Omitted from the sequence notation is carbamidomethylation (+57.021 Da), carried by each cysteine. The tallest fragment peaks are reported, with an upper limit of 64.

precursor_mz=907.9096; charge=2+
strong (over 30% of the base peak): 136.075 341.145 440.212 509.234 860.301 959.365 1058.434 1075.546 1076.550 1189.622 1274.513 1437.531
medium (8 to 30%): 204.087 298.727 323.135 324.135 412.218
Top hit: GHETCM(ox)GAVVSEYFVL (highly likely, 90%)
PTMs: oxidation on M6
Molecular formula: C79H119N19O26S2
Theoretical neutral mass: 1813.8015 Da
Precursor mass error: +1.7 ppm
Explained intensity: 38%
Backbone bonds with an ion: 5 of 15
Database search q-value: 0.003
Peptide ends: one end was not made by the enzyme
Annotation: {"136.075": "imm Y", "324.135": "b3", "860.301": "b8", "959.365": "b9", "1058.434": "b10", "1274.513": "b12"}

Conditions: Cleavage enzyme: trypsin. Instrument for these spectra: Q Exactive Plus.